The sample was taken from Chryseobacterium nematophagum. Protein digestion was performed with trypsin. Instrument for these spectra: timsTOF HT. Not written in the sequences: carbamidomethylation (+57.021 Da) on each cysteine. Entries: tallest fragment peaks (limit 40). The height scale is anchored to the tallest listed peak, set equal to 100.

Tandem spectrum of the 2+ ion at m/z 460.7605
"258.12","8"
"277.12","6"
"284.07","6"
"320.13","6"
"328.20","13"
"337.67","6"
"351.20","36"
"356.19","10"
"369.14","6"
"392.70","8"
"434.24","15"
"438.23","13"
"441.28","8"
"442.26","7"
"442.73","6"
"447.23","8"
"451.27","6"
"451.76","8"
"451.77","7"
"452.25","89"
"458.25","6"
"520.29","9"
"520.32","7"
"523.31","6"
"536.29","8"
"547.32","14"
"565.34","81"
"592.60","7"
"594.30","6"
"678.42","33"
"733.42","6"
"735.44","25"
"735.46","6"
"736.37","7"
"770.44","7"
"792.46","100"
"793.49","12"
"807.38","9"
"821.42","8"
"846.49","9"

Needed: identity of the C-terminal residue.
K, lysine.

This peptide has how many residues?
It has 10 residues.

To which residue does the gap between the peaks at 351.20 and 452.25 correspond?
The step is 101.05; threonine (T) has residue mass 101.05 and matches it.

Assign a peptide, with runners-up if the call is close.
GAGGLITFGK
Certainty: 0.90

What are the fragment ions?
328.20 is a5, 351.20 is y3, 356.19 is b5, 434.24 is y4-H2O, 451.27 is b6-H2O, 451.76 is parent-H2O++, 452.25 is y4, 547.32 is y5-H2O, 565.34 is y5, 678.42 is y6, 735.44 is y7, 792.46 is y8

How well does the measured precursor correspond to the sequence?
The calculated m/z equals 460.7636; accordingly, the error equals -6.8 ppm.

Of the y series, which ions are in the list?
y3, y4, y5, y6, y7 and y8.